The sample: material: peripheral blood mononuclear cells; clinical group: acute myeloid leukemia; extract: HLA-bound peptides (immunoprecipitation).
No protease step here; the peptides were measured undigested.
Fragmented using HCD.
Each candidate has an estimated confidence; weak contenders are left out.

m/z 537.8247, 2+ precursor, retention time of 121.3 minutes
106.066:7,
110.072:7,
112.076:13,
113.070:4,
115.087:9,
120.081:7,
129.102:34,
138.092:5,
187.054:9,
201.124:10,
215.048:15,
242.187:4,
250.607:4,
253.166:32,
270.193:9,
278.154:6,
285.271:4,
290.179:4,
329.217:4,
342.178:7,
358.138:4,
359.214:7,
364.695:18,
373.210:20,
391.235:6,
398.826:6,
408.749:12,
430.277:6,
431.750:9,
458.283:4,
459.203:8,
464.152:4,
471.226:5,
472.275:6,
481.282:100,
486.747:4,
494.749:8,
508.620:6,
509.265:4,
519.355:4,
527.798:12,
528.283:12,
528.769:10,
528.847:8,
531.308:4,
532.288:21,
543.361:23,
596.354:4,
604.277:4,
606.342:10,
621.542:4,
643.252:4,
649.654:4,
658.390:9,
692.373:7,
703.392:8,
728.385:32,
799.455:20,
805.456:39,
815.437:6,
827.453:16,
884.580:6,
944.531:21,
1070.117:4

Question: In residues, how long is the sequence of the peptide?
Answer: Residue count: 9.

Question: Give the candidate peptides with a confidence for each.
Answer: LRFDGRVVL
P(correct): 0.99
Other candidates: nothing close

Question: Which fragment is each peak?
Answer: {"543.361": "y5", "658.390": "y6", "805.456": "y7", "481.282": "y8(2+)", "270.193": "b2", "532.288": "b4", "373.210": "b6(2+)", "472.275": "b8(2+)", "944.531": "y8-NH3", "253.166": "b2-NH3", "728.385": "b6-NH3", "364.695": "b6-NH3(2+)", "827.453": "b7-NH3", "120.081": "immonium F"}

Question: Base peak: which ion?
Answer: The annotation at m/z 481.282 is y8(2+), which stands for the last 8 residues (RFDGRVVL), charge 2+.